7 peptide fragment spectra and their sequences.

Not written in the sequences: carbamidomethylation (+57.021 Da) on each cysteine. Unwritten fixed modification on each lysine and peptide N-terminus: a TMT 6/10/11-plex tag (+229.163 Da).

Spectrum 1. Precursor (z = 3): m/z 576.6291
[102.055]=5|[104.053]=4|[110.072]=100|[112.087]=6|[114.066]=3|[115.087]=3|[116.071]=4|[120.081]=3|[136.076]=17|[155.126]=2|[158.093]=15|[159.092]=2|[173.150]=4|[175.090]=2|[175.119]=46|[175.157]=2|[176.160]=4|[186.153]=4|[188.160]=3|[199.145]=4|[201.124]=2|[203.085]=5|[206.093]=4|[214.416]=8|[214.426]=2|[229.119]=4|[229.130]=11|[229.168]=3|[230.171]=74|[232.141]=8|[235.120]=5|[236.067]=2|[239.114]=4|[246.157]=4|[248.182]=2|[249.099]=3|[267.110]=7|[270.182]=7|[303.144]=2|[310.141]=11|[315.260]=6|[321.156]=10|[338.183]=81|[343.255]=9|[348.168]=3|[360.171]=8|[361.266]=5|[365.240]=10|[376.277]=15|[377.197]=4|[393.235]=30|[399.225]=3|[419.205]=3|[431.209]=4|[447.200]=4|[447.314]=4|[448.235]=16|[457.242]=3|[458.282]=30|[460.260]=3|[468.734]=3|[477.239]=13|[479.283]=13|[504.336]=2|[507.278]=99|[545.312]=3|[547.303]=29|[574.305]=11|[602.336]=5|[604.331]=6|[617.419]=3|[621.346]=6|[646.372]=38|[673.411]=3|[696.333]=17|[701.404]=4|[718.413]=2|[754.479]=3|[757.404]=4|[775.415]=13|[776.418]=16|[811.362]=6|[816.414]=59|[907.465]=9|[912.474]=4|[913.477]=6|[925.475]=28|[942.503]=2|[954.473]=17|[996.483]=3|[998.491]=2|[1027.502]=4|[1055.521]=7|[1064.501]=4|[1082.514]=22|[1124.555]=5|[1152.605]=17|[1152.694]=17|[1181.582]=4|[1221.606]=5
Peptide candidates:
#1 YNPPDHEVVAMAR (firm)
Intensity explained: 63% | Bond coverage: 12 of 12
Interpreted peaks: 175.119 -> y1 | 246.157 -> y2 | 377.197 -> y3 | 448.235 -> y4 | 547.303 -> y5 | 646.372 -> y6 | 775.415 -> y7 | 912.474 -> y8 | 1027.502 -> y9 | 1124.555 -> y10 | 1221.606 -> y11 | 393.235 -> b1 | 507.278 -> b2 | 604.331 -> b3 | 816.414 -> b5 | 477.239 -> b6^2+ | 1082.514 -> b7 | 1181.582 -> b8 | 158.093 -> y1-NH3 | 229.130 -> y2-NH3 | 360.171 -> y3-NH3 | 431.209 -> y4-NH3 | 757.404 -> y7-H2O | 1064.501 -> b7-H2O | 365.240 -> a1 | 479.283 -> a2 | 175.090 -> int(AM-CO) | 199.145 -> int(VV) | 201.124 -> int(EV-CO) | 203.085 -> int(AM) | 229.119 -> int(EV) | 239.114 -> int(HE-CO) | 249.099 -> int(HE-H2O) | 267.110 -> int(HE) | 270.182 -> int(VVA) | 310.141 -> int(PPD) | 399.225 -> int(EVVA) | 447.200 -> int(PPDH) | 102.055 -> E immonium | 104.053 -> M immonium | 110.072 -> H immonium | 112.087 -> R-NH3 immonium | 136.076 -> Y immonium | 230.171 -> whole tag

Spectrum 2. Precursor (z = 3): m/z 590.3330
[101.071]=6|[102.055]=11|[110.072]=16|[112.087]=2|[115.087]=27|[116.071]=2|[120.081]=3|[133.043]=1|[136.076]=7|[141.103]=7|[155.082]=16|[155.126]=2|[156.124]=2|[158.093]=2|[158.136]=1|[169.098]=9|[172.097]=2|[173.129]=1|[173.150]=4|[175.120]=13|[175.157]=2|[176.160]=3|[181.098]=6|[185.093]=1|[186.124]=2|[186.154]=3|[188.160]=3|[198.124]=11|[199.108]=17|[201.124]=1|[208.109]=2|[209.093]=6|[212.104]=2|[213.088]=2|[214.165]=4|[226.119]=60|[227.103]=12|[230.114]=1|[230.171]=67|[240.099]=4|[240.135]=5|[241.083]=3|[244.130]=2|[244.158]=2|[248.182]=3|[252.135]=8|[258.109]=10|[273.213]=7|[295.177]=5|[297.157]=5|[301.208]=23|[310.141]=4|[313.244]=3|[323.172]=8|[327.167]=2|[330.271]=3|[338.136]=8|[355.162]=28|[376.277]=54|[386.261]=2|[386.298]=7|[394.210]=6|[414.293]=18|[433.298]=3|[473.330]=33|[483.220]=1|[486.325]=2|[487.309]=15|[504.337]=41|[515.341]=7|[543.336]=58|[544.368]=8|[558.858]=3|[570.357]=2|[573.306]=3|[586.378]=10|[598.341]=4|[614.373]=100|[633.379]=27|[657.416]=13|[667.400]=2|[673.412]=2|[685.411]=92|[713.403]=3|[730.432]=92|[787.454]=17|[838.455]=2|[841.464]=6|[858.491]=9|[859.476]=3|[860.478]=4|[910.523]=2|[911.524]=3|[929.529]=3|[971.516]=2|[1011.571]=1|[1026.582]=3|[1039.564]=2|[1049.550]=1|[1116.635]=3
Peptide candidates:
#1 AIEAAPQEPEQK (firm)
Intensity explained: 74% | Bond coverage: 10 of 11
Interpreted peaks: 376.277 -> y1 | 504.337 -> y2 | 633.379 -> y3 | 730.432 -> y4 | 859.476 -> y5 | 301.208 -> b1 | 414.293 -> b2 | 543.336 -> b3 | 614.373 -> b4 | 685.411 -> b5 | 910.523 -> b7 | 1039.564 -> b8 | 486.325 -> y2-H2O | 487.309 -> y2-NH3 | 244.158 -> y2-NH3^2+ | 713.403 -> y4-NH3 | 841.464 -> y5-H2O | 667.400 -> b5-H2O | 273.213 -> a1 | 386.298 -> a2 | 515.341 -> a3 | 586.378 -> a4 | 657.416 -> a5 | 1011.571 -> a8 | 141.103 -> int(AP-CO) | 169.098 -> int(AP) | 198.124 -> int(PQ-CO) | 199.108 -> int(EP-CO) | 209.093 -> int(EP-H2O) | 226.119 -> int(PQ) | 227.103 -> int(EP) | 230.114 -> int(QE-CO) | 240.099 -> int(QE-H2O) | 240.135 -> int(AAP) | 258.109 -> int(QE) | 297.157 -> int(APQ) | 355.162 -> int(PQE) | 101.071 -> Q immonium | 102.055 -> E immonium | 230.171 -> whole tag

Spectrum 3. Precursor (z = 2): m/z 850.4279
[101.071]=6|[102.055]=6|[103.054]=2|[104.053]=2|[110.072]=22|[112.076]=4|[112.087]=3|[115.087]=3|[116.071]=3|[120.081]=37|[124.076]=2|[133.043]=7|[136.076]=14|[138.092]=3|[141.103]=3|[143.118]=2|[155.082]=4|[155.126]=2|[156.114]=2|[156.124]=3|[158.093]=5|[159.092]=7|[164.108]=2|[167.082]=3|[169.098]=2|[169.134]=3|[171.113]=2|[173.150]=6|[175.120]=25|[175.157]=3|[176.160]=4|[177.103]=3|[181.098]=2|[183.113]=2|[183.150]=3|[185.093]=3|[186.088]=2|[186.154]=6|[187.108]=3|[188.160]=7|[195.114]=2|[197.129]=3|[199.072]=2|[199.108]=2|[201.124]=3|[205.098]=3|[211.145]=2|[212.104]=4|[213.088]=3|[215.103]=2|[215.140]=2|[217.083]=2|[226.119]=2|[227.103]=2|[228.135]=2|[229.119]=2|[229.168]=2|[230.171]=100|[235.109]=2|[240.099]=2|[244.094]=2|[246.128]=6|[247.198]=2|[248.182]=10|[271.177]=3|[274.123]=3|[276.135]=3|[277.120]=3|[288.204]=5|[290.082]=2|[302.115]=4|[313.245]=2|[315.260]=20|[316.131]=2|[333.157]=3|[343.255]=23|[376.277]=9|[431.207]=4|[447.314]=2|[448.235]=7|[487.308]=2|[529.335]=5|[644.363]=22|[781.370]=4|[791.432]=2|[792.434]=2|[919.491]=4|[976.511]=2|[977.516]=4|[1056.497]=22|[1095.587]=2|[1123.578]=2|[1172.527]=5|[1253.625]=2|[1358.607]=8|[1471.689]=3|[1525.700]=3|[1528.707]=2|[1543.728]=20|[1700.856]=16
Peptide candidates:
#1 LWDFQGFECIR (firm)
Intensity explained: 53% | Bond coverage: 10 of 10
Interpreted peaks: 175.120 -> y1 | 288.204 -> y2 | 448.235 -> y3 | 781.370 -> y6 | 1056.497 -> y8 | 343.255 -> b1 | 529.335 -> b2 | 644.363 -> b3 | 791.432 -> b4 | 919.491 -> b5 | 976.511 -> b6 | 1123.578 -> b7 | 158.093 -> y1-NH3 | 271.177 -> y2-NH3 | 431.207 -> y3-NH3 | 315.260 -> a1 | 1095.587 -> a7 | 333.157 -> int(FQG) | 101.071 -> Q immonium | 102.055 -> E immonium | 112.087 -> R-NH3 immonium | 120.081 -> F immonium | 133.043 -> C(cam) immonium | 159.092 -> W immonium | 230.171 -> whole tag

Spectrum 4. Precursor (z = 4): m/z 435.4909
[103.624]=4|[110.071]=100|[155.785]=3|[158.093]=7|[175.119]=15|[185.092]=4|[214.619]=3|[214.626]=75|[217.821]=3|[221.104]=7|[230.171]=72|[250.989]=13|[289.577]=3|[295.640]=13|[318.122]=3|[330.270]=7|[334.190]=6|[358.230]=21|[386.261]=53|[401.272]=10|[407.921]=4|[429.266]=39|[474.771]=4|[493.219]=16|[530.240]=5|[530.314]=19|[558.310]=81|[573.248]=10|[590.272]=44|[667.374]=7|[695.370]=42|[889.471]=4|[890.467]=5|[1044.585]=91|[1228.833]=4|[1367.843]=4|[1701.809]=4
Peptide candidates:
#1 QAEHPKPSACR (firm)
Intensity explained: 74% | Bond coverage: 7 of 10
Interpreted peaks: 175.119 -> y1 | 493.219 -> y4 | 590.272 -> y5 | 295.640 -> y5^2+ | 1044.585 -> y7 | 358.230 -> b1 | 429.266 -> b2 | 558.310 -> b3 | 695.370 -> b4 | 158.093 -> y1-NH3 | 318.122 -> y2-NH3 | 573.248 -> y5-NH3 | 401.272 -> a2 | 530.314 -> a3 | 667.374 -> a4 | 185.092 -> int(PS) | 110.071 -> H immonium | 230.171 -> whole tag

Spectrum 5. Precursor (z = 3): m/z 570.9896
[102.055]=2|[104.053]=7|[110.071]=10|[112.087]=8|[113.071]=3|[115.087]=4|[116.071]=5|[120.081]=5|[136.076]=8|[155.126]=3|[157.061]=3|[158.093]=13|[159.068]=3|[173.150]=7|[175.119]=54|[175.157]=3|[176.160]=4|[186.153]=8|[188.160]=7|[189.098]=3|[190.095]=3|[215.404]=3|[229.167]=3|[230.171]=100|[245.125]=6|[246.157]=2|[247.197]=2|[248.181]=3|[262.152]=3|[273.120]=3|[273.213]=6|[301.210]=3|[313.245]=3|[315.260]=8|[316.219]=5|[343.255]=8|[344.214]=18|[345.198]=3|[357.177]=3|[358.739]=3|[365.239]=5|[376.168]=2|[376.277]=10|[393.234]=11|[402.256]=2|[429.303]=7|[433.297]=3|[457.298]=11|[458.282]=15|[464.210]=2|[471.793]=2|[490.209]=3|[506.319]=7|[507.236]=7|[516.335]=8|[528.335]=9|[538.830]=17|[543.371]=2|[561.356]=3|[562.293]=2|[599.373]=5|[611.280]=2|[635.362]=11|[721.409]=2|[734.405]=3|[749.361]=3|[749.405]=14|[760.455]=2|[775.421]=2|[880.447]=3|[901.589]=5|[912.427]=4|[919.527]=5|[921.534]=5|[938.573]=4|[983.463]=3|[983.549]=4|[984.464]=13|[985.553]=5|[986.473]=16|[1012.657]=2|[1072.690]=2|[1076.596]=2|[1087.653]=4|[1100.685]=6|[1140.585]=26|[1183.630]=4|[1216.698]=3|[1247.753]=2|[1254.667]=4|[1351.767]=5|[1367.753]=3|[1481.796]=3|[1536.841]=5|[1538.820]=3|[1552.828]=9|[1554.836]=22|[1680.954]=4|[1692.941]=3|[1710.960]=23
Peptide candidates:
#1 NIAASGKFSSDR (firm)
Intensity explained: 40% | Bond coverage: 7 of 11
Interpreted peaks: 175.119 -> y1 | 464.210 -> y4 | 611.280 -> y5 | 1183.630 -> y9 | 1254.667 -> y10 | 1367.753 -> y11 | 344.214 -> b1 | 457.298 -> b2 | 528.335 -> b3 | 599.373 -> b4 | 1100.685 -> b7 | 1247.753 -> b8 | 1536.841 -> b11 | 158.093 -> y1-NH3 | 273.120 -> y2-NH3 | 316.219 -> a1 | 429.303 -> a2 | 1072.690 -> a7 | 1710.960 -> prec | 112.087 -> R-NH3 immonium | 120.081 -> F immonium | 230.171 -> whole tag

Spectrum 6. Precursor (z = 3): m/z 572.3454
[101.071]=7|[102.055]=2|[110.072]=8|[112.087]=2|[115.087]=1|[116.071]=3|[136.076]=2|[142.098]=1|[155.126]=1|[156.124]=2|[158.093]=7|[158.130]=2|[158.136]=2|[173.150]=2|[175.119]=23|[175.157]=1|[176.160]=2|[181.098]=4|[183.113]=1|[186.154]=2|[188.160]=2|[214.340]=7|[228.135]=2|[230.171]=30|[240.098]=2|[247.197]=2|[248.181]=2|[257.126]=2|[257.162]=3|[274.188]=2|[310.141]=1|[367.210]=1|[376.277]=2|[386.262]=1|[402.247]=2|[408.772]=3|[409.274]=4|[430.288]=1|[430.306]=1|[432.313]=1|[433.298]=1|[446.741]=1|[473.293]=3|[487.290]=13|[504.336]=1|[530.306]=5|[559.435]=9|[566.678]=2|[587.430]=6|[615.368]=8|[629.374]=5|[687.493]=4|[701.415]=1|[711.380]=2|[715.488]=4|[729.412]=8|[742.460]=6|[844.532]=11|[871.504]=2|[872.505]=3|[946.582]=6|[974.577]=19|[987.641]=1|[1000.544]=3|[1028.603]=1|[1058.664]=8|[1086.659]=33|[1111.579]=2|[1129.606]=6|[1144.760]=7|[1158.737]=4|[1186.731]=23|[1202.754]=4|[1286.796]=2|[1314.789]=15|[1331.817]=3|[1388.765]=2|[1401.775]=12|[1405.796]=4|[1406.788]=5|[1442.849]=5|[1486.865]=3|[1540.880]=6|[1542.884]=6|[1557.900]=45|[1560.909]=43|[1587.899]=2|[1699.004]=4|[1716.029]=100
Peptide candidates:
#1 KQEELVQQVR (firm)
Intensity explained: 30% | Bond coverage: 9 of 9
Interpreted peaks: 175.119 -> y1 | 274.188 -> y2 | 402.247 -> y3 | 530.306 -> y4 | 629.374 -> y5 | 742.460 -> y6 | 871.504 -> y7 | 1000.544 -> y8 | 587.430 -> b1 | 715.488 -> b2 | 844.532 -> b3 | 487.290 -> b4^2+ | 1086.659 -> b5 | 158.093 -> y1-NH3 | 257.162 -> y2-NH3 | 1111.579 -> y9-NH3 | 559.435 -> a1 | 687.493 -> a2 | 1058.664 -> a5 | 101.071 -> Q immonium | 102.055 -> E immonium | 112.087 -> R-NH3 immonium | 230.171 -> whole tag

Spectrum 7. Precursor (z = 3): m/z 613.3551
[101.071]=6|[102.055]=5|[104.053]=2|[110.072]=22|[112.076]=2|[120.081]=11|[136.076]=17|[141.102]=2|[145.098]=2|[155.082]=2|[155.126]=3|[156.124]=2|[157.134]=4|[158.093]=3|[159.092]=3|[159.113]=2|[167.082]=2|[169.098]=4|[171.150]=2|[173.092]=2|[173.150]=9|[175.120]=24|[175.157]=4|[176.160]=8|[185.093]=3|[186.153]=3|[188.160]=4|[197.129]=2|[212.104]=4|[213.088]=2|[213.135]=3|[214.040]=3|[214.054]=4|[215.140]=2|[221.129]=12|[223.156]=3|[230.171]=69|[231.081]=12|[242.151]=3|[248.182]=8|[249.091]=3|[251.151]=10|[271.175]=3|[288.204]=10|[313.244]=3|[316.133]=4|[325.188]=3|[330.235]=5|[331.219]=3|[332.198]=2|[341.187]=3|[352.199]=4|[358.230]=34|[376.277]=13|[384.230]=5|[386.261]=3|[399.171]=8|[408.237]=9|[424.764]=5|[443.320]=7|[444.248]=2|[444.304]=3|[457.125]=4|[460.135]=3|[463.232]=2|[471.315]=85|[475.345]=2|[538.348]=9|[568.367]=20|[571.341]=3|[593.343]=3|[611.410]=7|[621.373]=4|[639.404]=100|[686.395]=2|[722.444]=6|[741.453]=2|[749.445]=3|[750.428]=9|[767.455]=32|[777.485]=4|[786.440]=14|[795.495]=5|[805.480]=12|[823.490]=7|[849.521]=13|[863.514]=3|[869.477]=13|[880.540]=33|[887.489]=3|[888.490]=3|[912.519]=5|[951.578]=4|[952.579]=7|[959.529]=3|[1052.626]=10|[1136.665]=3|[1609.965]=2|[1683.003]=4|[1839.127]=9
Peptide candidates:
#1 QLPAM(+15.99)TALQTLHLR (firm)
Intensity explained: 71% | Bond coverage: 12 of 13
Interpreted peaks: 175.120 -> y1 | 288.204 -> y2 | 213.135 -> y3^2+ | 538.348 -> y4 | 767.455 -> y6 | 384.230 -> y6^2+ | 880.540 -> y7 | 951.578 -> y8 | 1052.626 -> y9 | 358.230 -> b1 | 471.315 -> b2 | 568.367 -> b3 | 639.404 -> b4 | 786.440 -> b5 | 887.489 -> b6 | 158.093 -> y1-NH3 | 271.175 -> y2-NH3 | 408.237 -> y3-NH3 | 749.445 -> y6-H2O | 750.428 -> y6-NH3 | 863.514 -> y7-NH3 | 722.444 -> b5-CH4SO | 823.490 -> b6-CH4SO | 869.477 -> b6-H2O | 330.235 -> a1 | 443.320 -> a2 | 611.410 -> a4 | 141.102 -> int(PA-CO) | 145.098 -> int(TA-CO) | 155.082 -> int(TA-H2O) | 169.098 -> int(PA) | 173.092 -> int(TA) | 197.129 -> int(TL-H2O) | 215.140 -> int(TL) | 223.156 -> int(LH-CO) | 231.081 -> int(M(+15.99)T-H2O) | 242.151 -> int(LQ) | 249.091 -> int(M(+15.99)T) | 251.151 -> int(LH) | 316.133 -> int(PAM(+15.99)) | 352.199 -> int(TLH) | 101.071 -> Q immonium | 104.053 -> M immonium | 110.072 -> H immonium | 230.171 -> whole tag | 888.490 -> b6 M+1

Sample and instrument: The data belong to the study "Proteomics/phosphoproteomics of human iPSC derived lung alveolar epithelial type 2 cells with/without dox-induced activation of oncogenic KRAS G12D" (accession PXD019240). The sample was obtained from Homo sapiens. Digest: trypsin. The mass spectrometer used for acquisition was Q Exactive HF-X. Fragments with a clear isotope pattern were recalculated as singly charged ions.